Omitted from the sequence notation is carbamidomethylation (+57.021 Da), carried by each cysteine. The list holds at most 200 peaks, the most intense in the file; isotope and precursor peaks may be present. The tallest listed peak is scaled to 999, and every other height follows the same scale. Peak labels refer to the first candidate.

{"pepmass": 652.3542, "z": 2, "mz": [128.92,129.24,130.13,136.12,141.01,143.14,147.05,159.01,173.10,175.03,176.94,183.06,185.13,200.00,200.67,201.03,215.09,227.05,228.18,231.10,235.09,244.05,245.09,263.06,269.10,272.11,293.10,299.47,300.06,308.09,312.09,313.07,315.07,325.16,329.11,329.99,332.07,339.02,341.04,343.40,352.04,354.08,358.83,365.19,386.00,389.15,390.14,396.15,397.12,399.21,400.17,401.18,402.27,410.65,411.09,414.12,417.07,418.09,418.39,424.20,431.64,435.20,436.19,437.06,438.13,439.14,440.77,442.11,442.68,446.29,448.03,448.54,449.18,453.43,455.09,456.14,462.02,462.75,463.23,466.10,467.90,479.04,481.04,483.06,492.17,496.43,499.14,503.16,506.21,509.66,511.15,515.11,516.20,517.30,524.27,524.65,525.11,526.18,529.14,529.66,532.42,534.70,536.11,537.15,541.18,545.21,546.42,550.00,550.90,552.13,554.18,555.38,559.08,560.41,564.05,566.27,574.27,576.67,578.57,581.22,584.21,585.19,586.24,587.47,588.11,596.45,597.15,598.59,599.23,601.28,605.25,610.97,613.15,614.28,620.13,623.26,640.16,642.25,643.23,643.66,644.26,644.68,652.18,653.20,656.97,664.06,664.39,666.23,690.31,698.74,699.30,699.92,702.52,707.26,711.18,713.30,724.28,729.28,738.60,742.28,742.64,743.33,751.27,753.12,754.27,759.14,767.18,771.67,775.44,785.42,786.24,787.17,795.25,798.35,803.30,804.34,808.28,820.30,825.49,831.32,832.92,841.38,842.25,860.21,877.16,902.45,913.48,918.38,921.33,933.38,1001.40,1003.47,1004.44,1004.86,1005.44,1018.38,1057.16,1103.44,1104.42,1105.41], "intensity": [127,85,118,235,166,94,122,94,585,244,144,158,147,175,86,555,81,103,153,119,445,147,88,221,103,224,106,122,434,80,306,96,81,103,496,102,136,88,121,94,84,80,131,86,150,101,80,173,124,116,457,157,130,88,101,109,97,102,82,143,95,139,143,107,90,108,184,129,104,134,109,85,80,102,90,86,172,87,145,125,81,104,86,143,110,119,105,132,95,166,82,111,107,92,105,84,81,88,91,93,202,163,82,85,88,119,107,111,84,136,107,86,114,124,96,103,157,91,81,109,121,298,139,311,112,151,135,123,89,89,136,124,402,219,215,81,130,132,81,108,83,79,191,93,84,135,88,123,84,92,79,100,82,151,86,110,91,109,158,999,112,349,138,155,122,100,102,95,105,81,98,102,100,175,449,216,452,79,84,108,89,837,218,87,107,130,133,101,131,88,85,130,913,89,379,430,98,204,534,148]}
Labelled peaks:
742.28 → y7
1004.44 → y9
841.38 → y8
173.10 → a2
201.03 → b2
329.11 → y3
400.17 → y4
300.06 → b3
613.15 → y6
312.09 → y3-NH3
175.03 → y1
272.11 → a3
842.25 → y8 iso1
1103.44 → y10
183.06 → b2-H2O
401.18 → y4 iso1
435.20 → a4
499.14 → y5
Putative IDs: {"SIVYVENVAPGR": "secure"}
Modifications: none | Formula: C58H94N16O18 | Calculated monoisotopic mass: 1302.6932 Da | Precursor error: +0.5 ppm | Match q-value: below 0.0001 | Protein match: Methyltransferase type 12 (Tery_0121, Q11A56) | Residues: 76-87 | Precursor neutral mass: 1302.694 Da | Order taken from the database: S1-I2, P10-G11

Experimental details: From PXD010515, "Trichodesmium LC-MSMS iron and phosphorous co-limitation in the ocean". The biological material was derived from Trichodesmium erythraeum IMS101. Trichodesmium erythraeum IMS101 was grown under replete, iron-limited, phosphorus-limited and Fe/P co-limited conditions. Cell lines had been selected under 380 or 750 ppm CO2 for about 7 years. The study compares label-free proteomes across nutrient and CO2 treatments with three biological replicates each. Proteins were cut into peptides with trypsin. Run on Orbitrap Fusion. Fragment masses are of low resolution, good to about 0.5 m/z.